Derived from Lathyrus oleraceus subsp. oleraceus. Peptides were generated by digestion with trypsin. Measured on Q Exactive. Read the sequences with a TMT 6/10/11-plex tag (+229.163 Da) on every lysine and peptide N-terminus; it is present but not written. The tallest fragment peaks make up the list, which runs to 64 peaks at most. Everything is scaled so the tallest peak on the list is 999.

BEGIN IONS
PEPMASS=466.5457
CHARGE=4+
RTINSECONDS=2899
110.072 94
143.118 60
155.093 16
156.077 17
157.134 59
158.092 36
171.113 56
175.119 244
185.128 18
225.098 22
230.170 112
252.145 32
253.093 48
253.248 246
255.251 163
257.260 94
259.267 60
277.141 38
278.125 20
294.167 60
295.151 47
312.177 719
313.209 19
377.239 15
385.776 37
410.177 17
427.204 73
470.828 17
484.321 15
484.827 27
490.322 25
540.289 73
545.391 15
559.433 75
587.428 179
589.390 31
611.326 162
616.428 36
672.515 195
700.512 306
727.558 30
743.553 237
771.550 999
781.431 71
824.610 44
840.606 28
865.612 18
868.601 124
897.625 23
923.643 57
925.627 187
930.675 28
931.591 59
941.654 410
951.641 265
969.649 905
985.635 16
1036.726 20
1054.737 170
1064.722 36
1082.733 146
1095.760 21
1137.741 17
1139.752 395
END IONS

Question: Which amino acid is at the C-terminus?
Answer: R (arginine).

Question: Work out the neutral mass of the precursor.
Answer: Computed: 1862.154 Da. Method: (m/z − 1.00728) × 4.

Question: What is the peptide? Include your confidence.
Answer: KLAPTIGIAIDHR
Est. probability: 0.99

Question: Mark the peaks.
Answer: 771.550: b3; 969.649: b5; 312.177: y2; 941.654: a5; 1139.752: b7; 700.512: b2; 951.641: b5-H2O; 175.119: y1; 743.553: a3; 672.515: a2; 587.428: b1; 1054.737: a6; 611.326: y5; 1082.733: b6; 868.601: b4; 230.170: cleaved tag; 110.072: imm. H; 559.433: a1; 540.289: y4; 427.204: y3; 781.431: y7; 294.167: y2-H2O; 143.118: internal IG-CO; 157.134: internal LA-CO; 171.113: internal IG; 253.093: internal DH; 295.151: y2-NH3; 158.092: y1-NH3; 1064.722: b6-H2O; 840.606: a4; 225.098: internal DH-CO; 185.128: internal LA; 410.177: y3-NH3

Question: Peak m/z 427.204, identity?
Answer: m/z 427.204 = y3; the last 3 residues (DHR), charge 1+.

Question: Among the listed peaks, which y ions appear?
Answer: y1, y2, y3, y4, y5 and y7.

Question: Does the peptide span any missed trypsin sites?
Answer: 1 in total, after K1.